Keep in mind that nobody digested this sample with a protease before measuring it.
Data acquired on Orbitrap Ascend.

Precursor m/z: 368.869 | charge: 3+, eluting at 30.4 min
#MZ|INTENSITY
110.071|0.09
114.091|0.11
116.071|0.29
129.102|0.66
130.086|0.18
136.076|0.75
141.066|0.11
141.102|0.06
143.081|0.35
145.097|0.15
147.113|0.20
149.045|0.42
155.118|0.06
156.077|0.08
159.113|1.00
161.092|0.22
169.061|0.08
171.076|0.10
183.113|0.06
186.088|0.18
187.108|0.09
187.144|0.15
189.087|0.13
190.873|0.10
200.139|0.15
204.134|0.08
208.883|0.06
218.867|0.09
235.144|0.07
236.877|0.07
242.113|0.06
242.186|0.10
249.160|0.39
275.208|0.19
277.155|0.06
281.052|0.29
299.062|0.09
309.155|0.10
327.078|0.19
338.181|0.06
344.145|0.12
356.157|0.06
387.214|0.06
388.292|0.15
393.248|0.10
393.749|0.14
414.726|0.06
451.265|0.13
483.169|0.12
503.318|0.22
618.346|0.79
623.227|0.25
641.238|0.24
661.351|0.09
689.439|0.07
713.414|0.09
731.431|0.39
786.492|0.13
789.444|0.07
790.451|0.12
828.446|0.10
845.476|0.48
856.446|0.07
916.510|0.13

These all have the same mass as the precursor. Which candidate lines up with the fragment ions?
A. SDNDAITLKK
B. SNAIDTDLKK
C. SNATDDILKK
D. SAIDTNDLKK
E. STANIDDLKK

E, which is STANIDDLKK.

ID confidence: 0.99
What each peak is:
y1+: 147.113
y2+: 275.208
y3+: 388.292
y4+: 503.318
y5+: 618.346
y6+: 731.431
y7+: 845.476
y8+: 916.510
b2+: 189.087
y1-H2O+: 129.102
y1-NH3+: 130.086
y6-H2O+: 713.414
y7-NH3+: 828.446
y7-NH3++: 414.726
b2-H2O+: 171.076
b3-H2O+: 242.113
b4-H2O+: 356.157
a2+: 161.092
internal IDD: 344.145